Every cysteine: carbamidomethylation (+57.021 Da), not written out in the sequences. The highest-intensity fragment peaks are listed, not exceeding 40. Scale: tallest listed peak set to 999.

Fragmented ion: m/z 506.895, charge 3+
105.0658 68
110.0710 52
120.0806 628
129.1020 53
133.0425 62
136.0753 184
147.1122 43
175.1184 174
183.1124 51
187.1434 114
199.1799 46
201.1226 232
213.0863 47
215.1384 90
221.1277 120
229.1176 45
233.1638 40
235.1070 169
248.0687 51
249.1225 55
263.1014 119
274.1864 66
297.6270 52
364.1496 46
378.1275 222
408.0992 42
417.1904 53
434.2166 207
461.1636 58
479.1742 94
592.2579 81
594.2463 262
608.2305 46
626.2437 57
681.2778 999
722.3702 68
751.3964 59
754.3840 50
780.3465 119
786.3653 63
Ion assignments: {"y5": 681.28, "imm. F": 120.08, "y4": 594.25, "int(FDD)": 378.13, "y3": 434.22, "y1": 175.12, "int(FD-CO)": 235.11, "int(TF-CO)": 221.13, "int(FD)": 263.10, "y6": 780.35, "a2": 187.14, "int(TFDD)": 479.17, "b2": 215.14, "b5": 592.26, "y2": 274.19, "imm. C(cam)": 133.04, "int(TF)": 249.12, "y3-NH3": 417.19, "y4++": 297.63, "int(SC)": 248.07, "int(TFD)": 364.15, "int(SCC)": 408.10}
Assignment: ITFDDFVSCCVR (prob. 99%)
Calculated monoisotopic mass: 1517.6643 Da; Backbone bonds with an ion: 8 of 11; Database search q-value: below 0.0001; Source protein: Sorcin-like isoform X1 (LOC116305206, A0A6P8IVC6); Location: 146-157; Neutral mass: 1517.663 Da; Order taken from the database: I1-T2, F3-D5

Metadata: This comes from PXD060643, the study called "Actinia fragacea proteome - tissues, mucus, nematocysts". The sample was taken from Actinia fragacea. Conditions of this sample: material: nematocysts; extract: SDT buffer protein extract, trypsin digest. Cleavage enzyme: trypsin. Measured on Q Exactive HF.